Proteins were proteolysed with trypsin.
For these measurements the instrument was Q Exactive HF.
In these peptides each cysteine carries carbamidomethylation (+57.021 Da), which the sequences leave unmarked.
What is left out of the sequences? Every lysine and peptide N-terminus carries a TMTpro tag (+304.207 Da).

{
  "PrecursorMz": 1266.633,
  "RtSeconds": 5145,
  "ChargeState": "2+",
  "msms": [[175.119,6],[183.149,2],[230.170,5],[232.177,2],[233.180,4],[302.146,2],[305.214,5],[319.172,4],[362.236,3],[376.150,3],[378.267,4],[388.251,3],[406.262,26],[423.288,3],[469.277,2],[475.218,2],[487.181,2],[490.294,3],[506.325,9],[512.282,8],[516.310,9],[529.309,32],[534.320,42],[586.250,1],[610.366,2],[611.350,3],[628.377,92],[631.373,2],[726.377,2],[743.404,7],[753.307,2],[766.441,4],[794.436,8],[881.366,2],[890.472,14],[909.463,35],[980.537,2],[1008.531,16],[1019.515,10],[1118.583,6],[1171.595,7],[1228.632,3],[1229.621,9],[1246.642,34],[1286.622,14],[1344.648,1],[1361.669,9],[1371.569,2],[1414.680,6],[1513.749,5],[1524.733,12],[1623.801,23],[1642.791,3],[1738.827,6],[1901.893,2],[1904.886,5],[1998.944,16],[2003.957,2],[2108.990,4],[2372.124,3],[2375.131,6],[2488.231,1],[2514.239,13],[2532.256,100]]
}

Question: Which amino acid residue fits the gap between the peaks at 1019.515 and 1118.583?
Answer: Gap: 99.068 | Match: valine (V) | Residue mass: 99.068

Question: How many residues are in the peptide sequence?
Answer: Length: 19 residues.

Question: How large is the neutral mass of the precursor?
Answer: Using (m/z − 1.00728) × 2, the mass is 2531.251 Da.

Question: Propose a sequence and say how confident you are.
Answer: TQPYDVYDQVEFDVPIGSR
How sure: near certain, 99%

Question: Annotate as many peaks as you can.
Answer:
2532.256,p
628.377,y6
534.320,b2
909.463,b5
1246.642,y11
529.309,y5
406.262,b1
1623.801,y14
1998.944,y17
1008.531,b6
890.472,y8
1286.622,b8
1524.733,y13
1019.515,y9
516.310,b2-H2O
1361.669,y12
1229.621,y11-NH3
506.325,a2
794.436,b4
512.282,y5-NH3
1171.595,b7
743.404,y7
1118.583,y10
1738.827,y15
1414.680,b9
175.119,y1
305.214,intact tag
1904.886,b13
1513.749,b10
766.441,a4
319.172,y3
2108.990,y18-H2O
378.267,a1
376.150,int PYD
1642.791,b11
1228.632,y11-H2O
611.350,y6-NH3
610.366,y6-H2O
302.146,y3-NH3
753.307,int PYDVYD
631.373,b3
726.377,y7-NH3
1901.893,y16
475.218,int PYDV
980.537,a6
2003.957,b14
1344.648,y12-NH3

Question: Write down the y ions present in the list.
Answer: y1, y3, y5, y6, y7, y8, y9, y10, y11, y12, y13, y14, y15, y16 and y17.